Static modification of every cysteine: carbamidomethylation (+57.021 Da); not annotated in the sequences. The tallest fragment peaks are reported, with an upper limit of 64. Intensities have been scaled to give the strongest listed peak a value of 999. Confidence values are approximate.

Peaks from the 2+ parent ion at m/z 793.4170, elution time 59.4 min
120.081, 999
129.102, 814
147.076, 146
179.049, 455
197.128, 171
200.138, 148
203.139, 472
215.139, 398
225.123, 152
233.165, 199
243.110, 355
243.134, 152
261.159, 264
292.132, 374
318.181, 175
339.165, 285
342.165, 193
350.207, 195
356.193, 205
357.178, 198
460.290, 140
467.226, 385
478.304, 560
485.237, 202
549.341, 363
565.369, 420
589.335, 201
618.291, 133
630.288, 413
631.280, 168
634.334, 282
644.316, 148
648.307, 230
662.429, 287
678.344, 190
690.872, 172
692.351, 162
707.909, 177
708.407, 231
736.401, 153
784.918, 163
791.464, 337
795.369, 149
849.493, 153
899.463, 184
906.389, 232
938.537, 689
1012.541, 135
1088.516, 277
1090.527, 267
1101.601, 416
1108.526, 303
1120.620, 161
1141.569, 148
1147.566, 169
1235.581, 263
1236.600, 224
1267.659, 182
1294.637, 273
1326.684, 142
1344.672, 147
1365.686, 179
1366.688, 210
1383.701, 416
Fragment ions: 203.139 = y2, 350.207 = y3, 478.304 = y4, 549.341 = y5, 662.429 = y6, 791.464 = y7, 938.537 = y8, 1101.601 = y9, 243.134 = b2, 357.178 = b3, 485.237 = b4, 648.307 = b5, 795.369 = b6, 1108.526 = b9, 1383.701 = b11, 692.351 = b11++, 460.290 = y4-H2O, 1326.684 = y11-NH3, 225.123 = b2-H2O, 339.165 = b3-H2O, 467.226 = b4-H2O, 630.288 = b5-H2O, 631.280 = b5-NH3, 1090.527 = b9-H2O, 1365.686 = b11-H2O, 1366.688 = b11-NH3, 215.139 = a2, 200.138 = internal AK, 233.165 = internal FL-CO, 243.110 = internal NQ, 261.159 = internal FL, 292.132 = internal QY, 356.193 = internal LNQ, 120.081 = immonium F
Matches:
  ELNQYFELAKFLA	near certain
Molecular formula: C76H112N16O21 | Explained intensity: 61% | Order taken from the database: E1-L2, L12-A13

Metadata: The sample: run type: standard. Fragmentation was carried out by HCD. The peptides are synthetic standards.